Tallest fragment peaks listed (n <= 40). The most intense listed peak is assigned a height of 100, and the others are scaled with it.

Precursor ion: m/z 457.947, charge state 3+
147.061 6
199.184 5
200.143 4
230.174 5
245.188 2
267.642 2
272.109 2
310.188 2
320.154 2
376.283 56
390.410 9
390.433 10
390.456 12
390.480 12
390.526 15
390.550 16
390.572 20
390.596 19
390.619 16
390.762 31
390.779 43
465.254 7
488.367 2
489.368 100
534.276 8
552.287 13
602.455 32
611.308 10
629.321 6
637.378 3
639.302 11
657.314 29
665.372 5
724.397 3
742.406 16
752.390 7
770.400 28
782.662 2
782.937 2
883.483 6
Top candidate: MMPTPVILLK[+229.1629] (30%)
Precursor neutral mass: 1370.819 Da
Peak identities:
y(2)+	489.368
y(1)+	376.283
y(3)+	602.455
b(6)+	657.314
b(7)+	770.400
b(6)-H2O+	639.302
b(7)-H2O+	752.390
b(8)+	883.483
a(6)+	629.321
whole tag	230.174
y(2)++	245.188

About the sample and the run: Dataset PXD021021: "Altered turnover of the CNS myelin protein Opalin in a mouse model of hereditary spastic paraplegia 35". Sample species: Mus musculus. Protease: trypsin. Analysis was carried out on LTQ Orbitrap Velos. Note that fragments of known charge are reported as if singly charged.